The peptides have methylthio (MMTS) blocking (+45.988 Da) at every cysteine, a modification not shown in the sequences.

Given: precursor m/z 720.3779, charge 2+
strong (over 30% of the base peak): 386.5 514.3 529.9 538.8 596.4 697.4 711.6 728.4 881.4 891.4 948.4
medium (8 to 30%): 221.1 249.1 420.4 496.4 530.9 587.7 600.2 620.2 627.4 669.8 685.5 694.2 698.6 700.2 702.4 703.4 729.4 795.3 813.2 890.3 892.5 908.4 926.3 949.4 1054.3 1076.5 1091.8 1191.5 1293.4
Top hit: TFDQGYTLKPAAK
Match probability: 99%
Other candidates: none found
Elemental formula: C66H102N16O20
Calculated mass: 1438.7456 Da
Mass error: -3.0 ppm
Cleavages seen: 10 of 12
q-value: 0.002
Organism: Bemisia tabaci
Residues whose order the peaks leave open: P10-A12
Fragment assignments:
mz,ion
596.4,y11++
529.9,y10-H2O++
711.6,precursor-H2O++
948.4,y9
538.8,y10++
514.3,y5
891.4,y8
728.4,y7
949.4,y9 13C
694.2,b6-H2O
1191.5,y11
892.5,y8 13C
926.3,b8
1293.4,b12
1076.5,y10
627.4,y6
669.8,y12++
795.3,b7-H2O
221.1,a2
729.4,y7 13C
1054.3,b9
813.2,b7
249.1,b2

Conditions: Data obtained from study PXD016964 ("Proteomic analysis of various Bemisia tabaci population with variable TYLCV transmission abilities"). The specimen is from Bemisia tabaci. Sample conditions: material: whole adult insects; medium: cotton seedlings. The peptides result from digestion with trypsin. Note that the instrument was LTQ Orbitrap Velos. Fragments were measured at unit resolution, so match them within 0.5 m/z.